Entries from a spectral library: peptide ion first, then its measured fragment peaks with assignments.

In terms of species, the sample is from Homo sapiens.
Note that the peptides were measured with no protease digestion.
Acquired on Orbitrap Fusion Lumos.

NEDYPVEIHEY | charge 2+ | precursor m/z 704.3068
110.0713; I=2 (imm. H)
120.0807; I=3
129.1021; I=7
136.0757; I=6 (imm. Y)
185.0552; I=2
188.0702; I=2
199.0712; I=3
205.0969; I=3
216.0977; I=14 (a2)
226.0819; I=9 (b2-H2O)
227.0660; I=3 (b2-NH3)
244.0923; I=32 (b2)
245.0766; I=2 (internal ED)
251.1496; I=2 (internal IH)
267.1081; I=3 (internal HE)
276.1339; I=4
276.1696; I=2
293.1126; I=2 (y2-H2O)
300.0824; I=2
324.0828; I=2
326.1698; I=3 (internal PVE)
341.1086; I=3 (b3-H2O)
342.0924; I=5 (b3-NH3)
359.1189; I=36 (b3)
380.1914; I=3 (internal EIH)
416.2292; I=3
439.2543; I=3 (internal PVEI)
448.1817; I=23 (y3)
477.1588; I=2
494.1874; I=5 (a4)
513.7715; I=2
522.1816; I=4 (b4)
530.2196; I=2
548.3179; I=2
561.2651; I=7 (y4)
576.3128; I=9 (internal PVEIH)
672.2946; I=5 (y5-H2O)
690.3085; I=10 (y5)
739.3751; I=2
785.3784; I=14
789.3775; I=6 (y6)
854.4042; I=3
868.4186; I=6 (y7-H2O)
886.4292; I=100 (y7)
904.4515; I=2
932.4453; I=27
949.4695; I=2
983.4445; I=5
1031.4784; I=2 (y8-H2O)
1044.5376; I=27
1049.4917; I=26 (y8)
1060.5417; I=6
1072.5419; I=18
1097.5665; I=3
1113.5665; I=13
1131.5732; I=23
1143.5742; I=27
1146.5073; I=2 (y9-H2O)
1164.5187; I=30 (y9)
1303.5426; I=11
1303.6794; I=3
1326.5515; I=2
1335.6669; I=61
1347.6671; I=22
Posterior probability: 99%

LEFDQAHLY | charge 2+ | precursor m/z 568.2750
102.0547; I=3 (imm. E)
120.0807; I=14 (imm. F)
129.1020; I=3
132.1019; I=6
136.0756; I=6 (imm. Y)
159.0914; I=4
165.0541; I=4
182.0807; I=10 (y1)
188.0702; I=16
197.1278; I=3
205.0970; I=10
215.1386; I=52 (a2)
217.0811; I=2
235.1071; I=2
243.1333; I=43 (b2)
245.1855; I=6
251.1497; I=4 (internal HL)
295.1642; I=4 (y2)
316.1279; I=8
432.2231; I=12 (y3)
433.6677; I=2
447.1851; I=4
452.1872; I=4 (internal DQAH)
494.7675; I=3
503.2613; I=5 (y4)
514.1191; I=2
547.3333; I=16
565.2708; I=5
571.2630; I=4
580.2297; I=2
599.2561; I=20
614.2975; I=4 (y5-NH3)
631.3180; I=8 (y5)
660.4192; I=2
684.3456; I=4
712.3409; I=32
728.3062; I=4
746.3446; I=23 (y6)
763.3612; I=4
784.3657; I=3
785.3828; I=3
801.3882; I=3
823.3748; I=3 (b7-H2O)
839.3474; I=2
841.3821; I=6 (b7)
857.3676; I=6
874.3948; I=7
878.4922; I=4
885.4108; I=3
892.4064; I=8
893.4132; I=100 (y7)
902.4439; I=4
913.4105; I=4
920.3817; I=3
930.4363; I=5
944.2100; I=2
949.3550; I=5
958.1009; I=2
1004.4426; I=4 (y8-H2O)
1005.4839; I=3
1022.4571; I=25 (y8)
1098.0574; I=3
1121.6791; I=3
1123.0868; I=3
Posterior probability: 99%

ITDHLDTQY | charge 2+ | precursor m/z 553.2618
129.1023; I=6
136.0757; I=35 (imm. Y)
165.0546; I=27
182.0810; I=74 (y1)
187.1440; I=11 (a2)
201.1232; I=7
215.1390; I=9 (b2)
247.1073; I=10
292.1289; I=8 (y2-H2O)
293.1130; I=29 (y2-NH3)
354.1402; I=5 (internal TDH)
366.1765; I=6 (internal DHL)
394.1599; I=7 (y3-NH3)
459.2185; I=7
467.2244; I=23 (b4)
481.2039; I=6 (internal DHLD)
522.2184; I=5
564.2397; I=5
580.3085; I=25 (b5)
582.2512; I=15
665.2887; I=14
677.3251; I=6 (b6-H2O)
683.2989; I=13
695.3356; I=76 (b6)
700.3254; I=7
710.3133; I=6
745.4594; I=5
751.3679; I=7
760.3645; I=5
768.3901; I=20 (a7)
778.3726; I=69 (b7-H2O)
793.3476; I=16
795.3962; I=29
796.3835; I=59 (b7)
811.3576; I=28
813.4103; I=69
830.3315; I=6
856.3468; I=5
868.4714; I=5
874.3578; I=7 (y7-NH3)
876.4966; I=20
877.4471; I=10
880.4181; I=7
888.4154; I=6
891.3844; I=6 (y7)
896.4478; I=9 (a8)
906.4312; I=53 (b8-H2O)
924.4418; I=100 (b8)
931.3787; I=19
942.3458; I=9
957.3929; I=11
973.5051; I=6
975.4049; I=20 (y8-NH3)
991.5236; I=6
992.4315; I=11 (y8)
998.4567; I=7
1007.4130; I=5
1026.4397; I=6
1044.4568; I=13
1070.4780; I=25
1086.5963; I=50
1088.4940; I=6
1104.6066; I=90
1105.4110; I=17
Posterior probability: 99%